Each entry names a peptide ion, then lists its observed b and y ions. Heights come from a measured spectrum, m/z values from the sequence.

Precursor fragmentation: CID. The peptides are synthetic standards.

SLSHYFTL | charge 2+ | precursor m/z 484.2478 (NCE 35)
(201.123; 10) (b_2)
(233.150; 35) (y_2)
(368.177; 3) (b_6++)
(380.218; 3) (y_3)
(384.190; 3) (y_6++)
(418.701; 26) (b_7++)
(425.214; 26) (b_4)
(440.732; 8) (y_7++)
(543.281; 3) (y_4)
(588.278; 5) (b_5)
(680.340; 1) (y_5)
(735.346; 61) (b_6)
(767.372; 39) (y_6)
(836.394; 100) (b_7)

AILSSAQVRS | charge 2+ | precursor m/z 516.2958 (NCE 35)
(185.128; 14) (b_2)
(262.151; 13) (y_2)
(298.213; 13) (b_3)
(361.219; 12) (y_3)
(367.693; 4) (y_7++)
(385.245; 10) (b_4)
(424.235; 48) (y_8++)
(463.775; 100) (b_9++)
(472.277; 10) (b_5)
(480.777; 7) (y_9++)
(489.278; 16) (y_4)
(543.314; 5) (b_6)
(560.315; 18) (y_5)
(647.347; 25) (y_6)
(671.372; 9) (b_7)
(734.379; 46) (y_7)
(770.441; 14) (b_8)
(847.463; 34) (y_8)
(926.542; 2) (b_9)

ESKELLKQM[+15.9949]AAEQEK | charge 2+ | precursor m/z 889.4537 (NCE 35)
(404.214; 20) (y_3)
(474.219; 20) (b_4)
(533.257; 27) (y_4)
(587.304; 27) (b_5)
(604.294; 33) (y_5)
(675.331; 60) (y_6)
(700.388; 53) (b_6)
(717.369; 13) (y_12++)
(751.880; 13) (b_13++)
(781.416; 27) (y_13++)
(816.401; 73) (b_14++)
(822.366; 40) (y_7)
(824.932; 87) (y_14++)
(828.483; 40) (b_7)
(950.425; 53) (y_8)
(956.541; 20) (b_8)
(1078.520; 100) (y_9)
(1103.577; 13) (b_9)
(1174.614; 13) (b_10)
(1191.604; 60) (y_10)
(1245.651; 20) (b_11)
(1304.688; 33) (y_11)
(1374.693; 27) (b_12)
(1433.730; 7) (y_12)
(1502.752; 7) (b_13)

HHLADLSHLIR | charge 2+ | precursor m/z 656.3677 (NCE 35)
(275.125; 32) (b_2)
(288.203; 1) (y_2)
(369.735; 22) (y_6++)
(388.209; 5) (b_3)
(401.287; 2) (y_3)
(427.248; 3) (y_7++)
(456.228; 2) (b_8++)
(459.246; 3) (b_4)
(519.309; 2) (y_9++)
(538.346; 5) (y_4)
(569.312; 2) (b_10++)
(574.273; 15) (b_5)
(587.838; 90) (y_10++)
(625.378; 13) (y_5)
(687.357; 8) (b_6)
(738.462; 28) (y_6)
(774.389; 2) (b_7)
(853.489; 13) (y_7)
(911.448; 2) (b_8)
(924.526; 47) (y_8)
(1024.532; 3) (b_9)
(1037.610; 100) (y_9)
(1137.616; 7) (b_10)
(1174.669; 5) (y_10)

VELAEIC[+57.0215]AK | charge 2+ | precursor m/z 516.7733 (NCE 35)
(229.118; 42) (b_2)
(342.202; 15) (b_3)
(378.181; 9) (y_3)
(402.718; 10) (y_7++)
(413.239; 8) (b_4)
(467.239; 2) (y_8++)
(491.265; 15) (y_4)
(542.282; 5) (b_5)
(620.307; 23) (y_5)
(655.366; 5) (b_6)
(691.344; 42) (y_6)
(804.428; 100) (y_7)
(815.397; 2) (b_7)
(886.434; 3) (b_8)
(933.471; 3) (y_8)

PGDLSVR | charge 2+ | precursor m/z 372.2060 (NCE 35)
(155.081; 16) (b_2)
(175.119; 13) (y_1)
(270.108; 39) (b_3)
(274.187; 6) (y_2)
(323.680; 1) (y_6++)
(361.219; 39) (y_3)
(383.193; 8) (b_4)
(470.225; 4) (b_5)
(474.303; 36) (y_4)
(569.293; 2) (b_6)
(589.330; 53) (y_5)
(646.352; 100) (y_6)

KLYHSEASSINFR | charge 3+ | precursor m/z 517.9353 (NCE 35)
(175.119; 15) (y_1)
(242.186; 4) (b_2)
(271.658; 9) (b_4++)
(275.161; 9) (y_4++)
(315.174; 4) (b_5++)
(322.187; 6) (y_2)
(362.193; 13) (y_6++)
(379.695; 23) (b_6++)
(397.711; 9) (y_7++)
(405.250; 9) (b_3)
(415.214; 32) (b_7++)
(436.230; 57) (y_3)
(458.730; 30) (b_8++)
(462.233; 15) (y_8++)
(502.246; 26) (b_9++)
(505.749; 100) (y_9++)
(542.309; 15) (b_4)
(549.314; 30) (y_4)
(558.788; 4) (b_10++)
(574.278; 19) (y_10++)
(615.809; 9) (b_11++)
(629.341; 11) (b_5)
(636.346; 34) (y_5)
(655.810; 15) (y_11++)
(689.344; 4) (b_12++)
(712.352; 49) (y_12++)
(723.378; 38) (y_6)
(758.383; 9) (b_6)
(794.416; 26) (y_7)
(829.420; 4) (b_7)
(916.452; 2) (b_8)
(923.458; 4) (y_8)

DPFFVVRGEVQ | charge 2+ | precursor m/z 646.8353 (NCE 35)
(213.087; 2) (b_2)
(246.145; 25) (y_2)
(360.155; 32) (b_3)
(375.187; 2) (y_3)
(393.727; 2) (y_7++)
(431.235; 2) (b_7++)
(432.209; 29) (y_4)
(459.745; 3) (b_8++)
(467.261; 2) (y_8++)
(507.224; 46) (b_4)
(524.267; 28) (b_9++)
(540.795; 18) (y_9++)
(573.801; 44) (b_10++)
(588.310; 51) (y_5)
(589.322; 31) (y_10++)
(606.292; 52) (b_5)
(687.378; 74) (y_6)
(705.361; 32) (b_6)
(786.447; 100) (y_7)
(861.462; 66) (b_7)
(918.483; 9) (b_8)
(933.515; 57) (y_8)
(1047.526; 67) (b_9)
(1080.584; 9) (y_9)
(1146.594; 96) (b_10)

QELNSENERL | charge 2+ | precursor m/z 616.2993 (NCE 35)
(258.108; 16) (b_2)
(288.203; 25) (y_2)
(371.193; 23) (b_3)
(374.185; 2) (y_6++)
(417.246; 21) (y_3)
(431.207; 20) (y_7++)
(485.235; 21) (b_4)
(487.749; 28) (y_8++)
(531.289; 72) (y_4)
(550.752; 31) (b_9++)
(552.270; 3) (y_9++)
(572.267; 13) (b_5)
(660.331; 41) (y_5)
(701.310; 3) (b_6)
(747.363; 100) (y_6)
(861.406; 62) (y_7)
(944.396; 2) (b_8)
(974.490; 46) (y_8)

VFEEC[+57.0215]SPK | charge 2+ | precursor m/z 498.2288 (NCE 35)
(244.166; 2) (y_2)
(247.144; 25) (b_2)
(331.198; 4) (y_3)
(375.160; 2) (y_6++)
(376.187; 4) (b_3)
(448.695; 13) (y_7++)
(491.228; 6) (y_4)
(620.271; 16) (y_5)
(665.260; 1) (b_5)
(749.313; 100) (y_6)
(752.292; 1) (b_6)
(849.345; 1) (b_7)
(896.382; 10) (y_7)

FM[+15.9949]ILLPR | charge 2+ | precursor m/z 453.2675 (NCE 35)
(272.172; 23) (y_2)
(295.111; 40) (b_2)
(379.733; 9) (y_6++)
(385.256; 25) (y_3)
(408.195; 27) (b_3)
(498.340; 44) (y_4)
(521.279; 14) (b_4)
(611.424; 100) (y_5)
(634.363; 13) (b_5)
(758.459; 2) (y_6)

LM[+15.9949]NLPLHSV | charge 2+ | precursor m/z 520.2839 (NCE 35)
(205.118; 3) (y_2)
(261.127; 14) (b_2)
(342.177; 9) (y_3)
(375.170; 19) (b_3)
(418.228; 12) (b_7++)
(455.261; 3) (y_4)
(461.744; 20) (b_8++)
(463.742; 11) (y_8++)
(488.254; 75) (b_4)
(552.314; 100) (y_5)
(665.398; 9) (y_6)
(698.391; 4) (b_6)
(779.441; 53) (y_7)
(835.449; 5) (b_7)
(926.476; 1) (y_8)

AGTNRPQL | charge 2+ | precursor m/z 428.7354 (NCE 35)
(129.066; 3) (b_2)
(132.102; 5) (y_1)
(230.114; 8) (b_3)
(260.160; 1) (y_2)
(299.159; 3) (b_6++)
(314.182; 2) (y_5++)
(344.156; 2) (b_4)
(357.213; 45) (y_3)
(363.188; 100) (b_7++)
(364.706; 48) (y_6++)
(393.217; 12) (y_7++)
(500.258; 31) (b_5)
(513.314; 10) (y_4)
(597.310; 3) (b_6)
(627.357; 20) (y_5)
(725.369; 12) (b_7)
(728.405; 8) (y_6)
(785.426; 2) (y_7)

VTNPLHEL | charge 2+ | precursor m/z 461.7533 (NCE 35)
(201.123; 33) (b_2)
(261.145; 5) (y_2)
(304.674; 2) (y_5++)
(315.166; 13) (b_3)
(361.695; 29) (y_6++)
(396.206; 5) (b_7++)
(398.203; 10) (y_3)
(412.219; 10) (b_4)
(511.287; 2) (y_4)
(525.303; 4) (b_5)
(608.340; 81) (y_5)
(662.362; 6) (b_6)
(722.383; 100) (y_6)
(791.405; 2) (b_7)
(823.431; 10) (y_7)